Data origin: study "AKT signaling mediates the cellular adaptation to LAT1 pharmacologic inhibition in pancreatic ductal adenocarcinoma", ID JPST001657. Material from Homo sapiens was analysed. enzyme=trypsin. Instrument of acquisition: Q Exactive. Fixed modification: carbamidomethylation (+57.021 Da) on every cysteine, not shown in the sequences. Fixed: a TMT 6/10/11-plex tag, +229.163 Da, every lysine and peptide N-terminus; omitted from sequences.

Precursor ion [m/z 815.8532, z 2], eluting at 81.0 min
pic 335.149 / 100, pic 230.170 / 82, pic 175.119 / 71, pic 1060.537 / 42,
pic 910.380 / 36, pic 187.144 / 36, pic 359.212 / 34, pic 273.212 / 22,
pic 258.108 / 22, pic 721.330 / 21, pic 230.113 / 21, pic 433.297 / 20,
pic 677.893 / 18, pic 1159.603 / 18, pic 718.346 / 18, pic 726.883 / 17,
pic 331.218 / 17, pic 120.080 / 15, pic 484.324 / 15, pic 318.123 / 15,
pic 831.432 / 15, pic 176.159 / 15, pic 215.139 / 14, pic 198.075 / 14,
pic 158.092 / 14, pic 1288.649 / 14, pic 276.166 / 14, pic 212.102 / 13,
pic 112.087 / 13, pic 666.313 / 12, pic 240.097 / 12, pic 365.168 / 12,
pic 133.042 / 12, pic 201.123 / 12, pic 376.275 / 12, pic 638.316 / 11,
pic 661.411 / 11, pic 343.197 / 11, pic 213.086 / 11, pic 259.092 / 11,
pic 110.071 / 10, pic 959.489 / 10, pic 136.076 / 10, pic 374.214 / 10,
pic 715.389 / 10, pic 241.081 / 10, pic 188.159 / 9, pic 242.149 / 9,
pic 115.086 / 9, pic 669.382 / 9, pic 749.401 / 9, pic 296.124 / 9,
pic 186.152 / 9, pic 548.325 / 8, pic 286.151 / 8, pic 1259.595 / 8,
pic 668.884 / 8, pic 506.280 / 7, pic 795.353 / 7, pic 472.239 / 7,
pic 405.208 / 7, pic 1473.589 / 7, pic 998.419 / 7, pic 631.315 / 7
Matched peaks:
175.12	y1
335.15	y2
721.33	y6
359.21	b1
506.28	b2
666.31	b3
795.35	b4
910.38	b5
158.09	y1-NH3
318.12	y2-NH3
331.22	a1
638.32	a3
112.09	imm. R-NH3
120.08	imm. F
133.04	imm. C(cam)
230.17	intact tag
Likeliest peptide: EFCEN[Deamidated]LSADCR (99%)
PTMs: deamidation on N5 | Formula: C63[13C]4H104N17[15N]O25S2 | Calculated mass: 1629.6966 Da | Bond coverage: 7 of 10 | Protein match: Serine/threonine-protein phosphatase 2A 65 kDa regulatory subunit A alpha isoform (PPP2R1A, P30153) | Location: 308-318 | Taxon: Homo sapiens | Residues whose order the peaks leave open: L6-D9